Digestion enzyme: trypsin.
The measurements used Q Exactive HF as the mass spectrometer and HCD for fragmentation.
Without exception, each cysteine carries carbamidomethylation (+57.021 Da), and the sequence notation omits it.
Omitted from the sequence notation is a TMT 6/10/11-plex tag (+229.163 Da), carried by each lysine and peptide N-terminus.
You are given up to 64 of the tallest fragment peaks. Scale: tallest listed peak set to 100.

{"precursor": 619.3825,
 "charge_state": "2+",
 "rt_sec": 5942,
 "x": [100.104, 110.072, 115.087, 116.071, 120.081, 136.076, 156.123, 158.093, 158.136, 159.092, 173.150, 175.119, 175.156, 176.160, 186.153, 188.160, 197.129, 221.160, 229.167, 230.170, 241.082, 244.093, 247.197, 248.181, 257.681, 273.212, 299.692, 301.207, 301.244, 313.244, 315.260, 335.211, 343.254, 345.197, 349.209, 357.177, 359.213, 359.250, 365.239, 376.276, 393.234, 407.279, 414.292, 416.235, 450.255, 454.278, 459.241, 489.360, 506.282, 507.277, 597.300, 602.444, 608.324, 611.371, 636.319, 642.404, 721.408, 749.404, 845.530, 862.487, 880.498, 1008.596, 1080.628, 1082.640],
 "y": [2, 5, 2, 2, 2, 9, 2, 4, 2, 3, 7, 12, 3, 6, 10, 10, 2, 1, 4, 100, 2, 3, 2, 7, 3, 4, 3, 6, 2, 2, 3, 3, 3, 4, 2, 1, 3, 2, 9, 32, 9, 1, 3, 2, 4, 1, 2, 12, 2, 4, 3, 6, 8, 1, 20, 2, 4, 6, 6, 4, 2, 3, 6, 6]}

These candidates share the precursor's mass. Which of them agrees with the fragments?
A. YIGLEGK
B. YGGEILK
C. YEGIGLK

B fits best. b and y ions matched: 4 for A, 10 for B and 6 for C.

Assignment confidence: 0.99
Peak labels: y1 at 376.276 | y2 at 489.360 | y3 at 602.444 | y6 at 845.530 | b1 at 393.234 | b2 at 450.255 | b3 at 507.277 | b4 at 636.319 | b5 at 749.404 | b6 at 862.487 | y1-NH3 at 359.250 | a1 at 365.239 | a4 at 608.324 | a5 at 721.408 | GGE internal at 244.093 | GGEI internal at 357.177 | immonium Y at 136.076 | whole tag at 230.170